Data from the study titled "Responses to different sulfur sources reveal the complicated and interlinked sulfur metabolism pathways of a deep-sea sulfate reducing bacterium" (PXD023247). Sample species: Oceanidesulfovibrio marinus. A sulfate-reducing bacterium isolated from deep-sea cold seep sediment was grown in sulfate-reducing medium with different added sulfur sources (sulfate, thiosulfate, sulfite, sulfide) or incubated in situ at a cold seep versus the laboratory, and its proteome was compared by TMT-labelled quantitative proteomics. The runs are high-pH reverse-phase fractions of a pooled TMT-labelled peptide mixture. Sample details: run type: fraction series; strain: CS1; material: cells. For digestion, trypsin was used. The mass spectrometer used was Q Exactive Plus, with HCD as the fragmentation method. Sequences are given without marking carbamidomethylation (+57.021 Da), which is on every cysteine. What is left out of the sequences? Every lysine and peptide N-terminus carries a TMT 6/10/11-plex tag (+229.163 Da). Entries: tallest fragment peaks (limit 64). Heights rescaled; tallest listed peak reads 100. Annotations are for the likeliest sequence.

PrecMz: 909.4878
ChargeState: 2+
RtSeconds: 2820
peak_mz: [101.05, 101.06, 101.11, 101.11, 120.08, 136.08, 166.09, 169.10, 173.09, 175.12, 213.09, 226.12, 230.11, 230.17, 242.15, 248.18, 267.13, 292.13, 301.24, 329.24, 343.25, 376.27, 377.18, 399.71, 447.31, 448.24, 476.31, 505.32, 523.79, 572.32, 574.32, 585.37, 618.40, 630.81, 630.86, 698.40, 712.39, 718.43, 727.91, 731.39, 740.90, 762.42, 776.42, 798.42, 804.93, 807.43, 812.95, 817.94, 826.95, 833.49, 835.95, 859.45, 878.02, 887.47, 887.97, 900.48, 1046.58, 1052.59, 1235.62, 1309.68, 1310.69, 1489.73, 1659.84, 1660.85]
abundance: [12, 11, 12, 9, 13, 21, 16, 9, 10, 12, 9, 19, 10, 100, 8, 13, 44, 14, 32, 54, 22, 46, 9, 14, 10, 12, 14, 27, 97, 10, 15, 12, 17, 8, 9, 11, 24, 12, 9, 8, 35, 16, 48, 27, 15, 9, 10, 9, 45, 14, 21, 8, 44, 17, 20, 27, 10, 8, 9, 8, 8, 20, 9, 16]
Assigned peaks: immonium F 120.08; immonium Y 136.08; y1 166.09; internal AT 173.09; internal PD 213.09; internal GAT 230.11; intact tag 230.17; y2 267.13; internal YGA 292.13; a1 301.24; b1 329.24; y4-H2O 377.18; b2 476.31; b7 2+ 523.79; b8 2+ 574.32; b9 2+ 630.86; b10 2+ 712.39; b11 2+ 740.90; b12 2+ 776.42; b13-H2O 2+ 817.94; b13 2+ 826.95; prec-H2O 2+ 900.48; b7 1046.58; y13 1489.73
Matches:
* VFTTRPDTLYGATF (99%)
PTMs: only the fixed ones
Molecular formula: C82[13C]4H129N18[15N]O24
Error: +2.6 ppm
Share of listed intensity explained: 54%
Source protein: Leucine--tRNA ligase (leuS, A0ABX6NDF9)
Location: 246-259
Termini: one end was not made by the enzyme
Residues the ladder does not order: T3-D7